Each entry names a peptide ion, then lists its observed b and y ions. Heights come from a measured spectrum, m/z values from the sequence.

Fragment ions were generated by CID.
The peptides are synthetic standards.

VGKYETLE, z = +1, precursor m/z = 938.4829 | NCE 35
791.430 / 1.00 b7
678.346 / 0.19 b6
577.298 / 0.18 b5
782.393 / 0.08 y6
448.255 / 0.07 b4
654.298 / 0.04 y5
839.415 / 0.02 y7

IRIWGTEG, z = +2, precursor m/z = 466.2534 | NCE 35
428.737 / 1.00 b7++
727.425 / 0.34 b6
569.356 / 0.32 b4
205.082 / 0.16 y2
363.151 / 0.13 y4
383.277 / 0.13 b3
270.192 / 0.12 b2
364.216 / 0.12 b6++
549.230 / 0.10 y5
662.314 / 0.09 y6
626.377 / 0.08 b5
306.130 / 0.04 y3
856.468 / 0.01 b7

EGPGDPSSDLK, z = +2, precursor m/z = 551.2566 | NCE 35
646.341 / 1.00 y6
458.225 / 0.30 y9++
456.173 / 0.09 b5
761.368 / 0.08 y7
260.197 / 0.05 y2
842.316 / 0.05 b9
462.256 / 0.03 y4
375.224 / 0.02 y3
486.735 / 0.02 y10++
818.389 / 0.02 y8

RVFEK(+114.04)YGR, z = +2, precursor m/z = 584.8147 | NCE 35
532.288 / 1.00 b4
637.342 / 0.99 y4
1012.521 / 0.56 y7
913.453 / 0.39 y6
994.510 / 0.30 b7
774.426 / 0.21 b5
497.759 / 0.17 b7++
937.489 / 0.17 b6
403.245 / 0.13 b3
395.204 / 0.12 y3
766.384 / 0.11 y5
175.119 / 0.07 y1
506.764 / 0.06 y7++
232.140 / 0.05 y2
256.177 / 0.05 b2
457.230 / 0.04 y6++
469.248 / 0.02 b6++

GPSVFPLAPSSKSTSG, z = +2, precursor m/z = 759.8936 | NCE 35
1031.537 / 1.00 y11
750.363 / 0.29 y8
1178.605 / 0.23 y12
821.400 / 0.15 y9
769.424 / 0.12 b8
589.806 / 0.11 y12++
698.387 / 0.10 b7
488.250 / 0.09 b5
722.378 / 0.09 b15++
678.862 / 0.08 b14++
516.272 / 0.04 y11++
628.338 / 0.04 b13++
682.856 / 0.04 y14++
731.383 / 0.03 y15++
934.484 / 0.03 y10
1168.636 / 0.03 b12
341.182 / 0.02 b4
566.278 / 0.02 y6
585.303 / 0.02 b6
639.340 / 0.02 y13++
653.310 / 0.02 y7
953.509 / 0.02 b10
1255.668 / 0.02 b13
1277.674 / 0.02 y13
479.246 / 0.01 y5
1040.541 / 0.01 b11

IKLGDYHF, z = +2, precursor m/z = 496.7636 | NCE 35
751.341 / 1.00 y6
466.208 / 0.35 y3
527.319 / 0.30 b5
440.222 / 0.29 y7++
414.224 / 0.24 b7++
242.186 / 0.23 b2
638.257 / 0.21 y5
355.270 / 0.09 b3
827.441 / 0.05 b7
303.145 / 0.03 y2
879.436 / 0.03 y7
166.086 / 0.02 y1
581.235 / 0.02 y4
690.382 / 0.02 b6

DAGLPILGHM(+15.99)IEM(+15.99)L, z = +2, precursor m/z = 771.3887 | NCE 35
705.841 / 1.00 b13++
1185.601 / 0.80 y10
593.304 / 0.52 y10++
1263.640 / 0.27 b12
862.380 / 0.24 y7
1134.598 / 0.24 b11
649.846 / 0.22 y11++
680.398 / 0.17 b7
357.177 / 0.13 b4
975.464 / 0.13 y8
244.093 / 0.10 b3
279.137 / 0.09 y2
454.230 / 0.08 b5
567.314 / 0.08 b6
632.324 / 0.06 b12++
678.357 / 0.06 y12++
408.180 / 0.05 y3
737.419 / 0.04 b8
668.299 / 0.03 y5
713.875 / 0.03 y13++
805.358 / 0.03 y6
874.478 / 0.02 b9
1021.514 / 0.02 b10
1088.548 / 0.01 y9

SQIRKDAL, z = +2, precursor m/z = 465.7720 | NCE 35
400.225 / 1.00 b7++
364.706 / 0.62 b6++
422.256 / 0.48 y7++
715.446 / 0.41 y6
216.098 / 0.40 b2
728.405 / 0.35 b6
602.362 / 0.30 y5
613.378 / 0.29 b5
485.283 / 0.14 b4
203.139 / 0.10 y2
329.182 / 0.10 b3
446.261 / 0.10 y4
799.442 / 0.10 b7
358.227 / 0.09 y6++
307.193 / 0.04 b5++
318.166 / 0.04 y3
243.145 / 0.02 b4++

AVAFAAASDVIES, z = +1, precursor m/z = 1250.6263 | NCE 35
1145.584 / 1.00 b12
903.457 / 0.95 b10
1016.541 / 0.91 b11
804.389 / 0.28 b9
602.330 / 0.14 b7
689.362 / 0.05 b8
531.293 / 0.04 b6
720.341 / 0.03 y7
1080.521 / 0.03 y11
791.378 / 0.02 y8
862.415 / 0.02 y9
1009.484 / 0.02 y10
460.255 / 0.01 b5

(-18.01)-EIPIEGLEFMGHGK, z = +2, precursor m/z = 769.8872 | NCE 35
657.829 / 1.00 y12++
975.472 / 0.42 y9
1104.514 / 0.20 y10
805.366 / 0.19 y7
676.324 / 0.15 y6
398.215 / 0.08 y4
621.324 / 0.08 b6
918.450 / 0.07 y8
529.255 / 0.06 y5
552.761 / 0.06 y10++
734.408 / 0.05 b7
322.176 / 0.04 b3
341.193 / 0.04 y3
435.260 / 0.04 b4
696.834 / 0.04 b13++
1335.640 / 0.04 b12
863.451 / 0.03 b8
564.303 / 0.02 b5
609.303 / 0.02 y11++
1010.519 / 0.02 b9
1217.598 / 0.02 y11
1392.662 / 0.02 b13
668.324 / 0.01 b12++
714.371 / 0.01 y13++